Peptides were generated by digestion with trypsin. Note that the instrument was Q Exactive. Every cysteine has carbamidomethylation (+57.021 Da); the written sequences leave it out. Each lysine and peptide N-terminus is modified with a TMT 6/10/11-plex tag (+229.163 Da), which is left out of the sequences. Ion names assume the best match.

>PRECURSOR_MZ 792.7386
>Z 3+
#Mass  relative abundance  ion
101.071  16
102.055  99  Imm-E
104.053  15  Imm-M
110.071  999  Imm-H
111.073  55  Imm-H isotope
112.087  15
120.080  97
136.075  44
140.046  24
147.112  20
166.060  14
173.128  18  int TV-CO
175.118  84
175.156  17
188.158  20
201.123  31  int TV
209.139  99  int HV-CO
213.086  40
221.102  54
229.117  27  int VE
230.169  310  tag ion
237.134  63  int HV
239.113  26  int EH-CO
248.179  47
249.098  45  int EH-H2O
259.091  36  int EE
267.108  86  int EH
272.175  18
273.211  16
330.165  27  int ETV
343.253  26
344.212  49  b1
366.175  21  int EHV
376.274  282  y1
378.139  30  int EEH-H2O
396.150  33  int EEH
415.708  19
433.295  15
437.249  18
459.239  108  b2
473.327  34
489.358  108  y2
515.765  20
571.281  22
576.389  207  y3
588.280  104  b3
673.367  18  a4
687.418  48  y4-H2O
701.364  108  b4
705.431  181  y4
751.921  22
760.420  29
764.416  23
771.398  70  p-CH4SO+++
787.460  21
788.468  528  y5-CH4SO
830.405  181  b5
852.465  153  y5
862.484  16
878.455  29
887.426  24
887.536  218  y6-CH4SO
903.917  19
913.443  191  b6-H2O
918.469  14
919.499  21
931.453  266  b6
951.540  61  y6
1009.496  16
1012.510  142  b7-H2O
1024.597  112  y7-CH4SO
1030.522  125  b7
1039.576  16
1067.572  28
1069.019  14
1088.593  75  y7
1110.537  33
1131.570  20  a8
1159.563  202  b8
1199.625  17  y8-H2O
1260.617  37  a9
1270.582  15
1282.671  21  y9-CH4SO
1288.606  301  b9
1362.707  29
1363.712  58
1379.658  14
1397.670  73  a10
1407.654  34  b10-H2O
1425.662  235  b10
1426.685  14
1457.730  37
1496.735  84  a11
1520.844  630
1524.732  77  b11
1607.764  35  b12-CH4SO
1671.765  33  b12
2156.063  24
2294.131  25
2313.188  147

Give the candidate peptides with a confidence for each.
NDELETVEEHVM[Oxidation]ESLK (firm)